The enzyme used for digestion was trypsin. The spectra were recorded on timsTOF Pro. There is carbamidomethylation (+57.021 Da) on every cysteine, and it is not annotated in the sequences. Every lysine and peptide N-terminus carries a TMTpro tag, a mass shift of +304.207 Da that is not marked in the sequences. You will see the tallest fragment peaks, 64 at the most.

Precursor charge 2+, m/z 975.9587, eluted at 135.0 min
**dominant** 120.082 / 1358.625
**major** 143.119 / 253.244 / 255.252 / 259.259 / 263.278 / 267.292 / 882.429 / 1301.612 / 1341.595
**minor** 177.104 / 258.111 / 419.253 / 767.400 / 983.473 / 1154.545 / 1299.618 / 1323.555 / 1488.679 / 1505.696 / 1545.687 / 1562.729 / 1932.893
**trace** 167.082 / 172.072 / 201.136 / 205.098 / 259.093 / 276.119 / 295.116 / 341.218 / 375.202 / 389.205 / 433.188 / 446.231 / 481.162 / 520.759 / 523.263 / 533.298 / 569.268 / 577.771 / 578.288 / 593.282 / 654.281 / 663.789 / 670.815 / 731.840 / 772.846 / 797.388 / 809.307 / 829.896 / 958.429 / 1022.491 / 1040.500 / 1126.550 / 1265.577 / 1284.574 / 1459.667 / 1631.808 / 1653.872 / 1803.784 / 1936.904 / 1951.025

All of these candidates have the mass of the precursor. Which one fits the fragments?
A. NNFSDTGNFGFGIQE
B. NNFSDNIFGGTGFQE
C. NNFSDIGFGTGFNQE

Result: A, NNFSDTGNFGFGIQE. The matched b and y ions number 16 for A, 5 for B and 5 for C.

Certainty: high, 99%
Assigned peaks: 276.119 y2+ | 389.205 y3+ | 446.231 y4+ | 593.282 y5+ | 797.388 y7+ | 419.253 b1+ | 533.298 b2+ | 767.400 b4+ | 882.429 b5+ | 983.473 b6+ | 1040.500 b7+ | 1154.545 b8+ | 1301.612 b9+ | 1358.625 b10+ | 1505.696 b11+ | 1562.729 b12+ | 258.111 y2-H2O+ | 259.093 y2-NH3+ | 1022.491 b7-H2O+ | 1284.574 b9-NH3+ | 1341.595 b10-NH3+ | 1488.679 b11-NH3+ | 1545.687 b12-NH3+ | 1126.550 a8+ | 172.072 int(GN) | 177.104 int(FG-CO) | 205.098 int(FG) | 375.202 int(GFGI) | 120.082 imm. F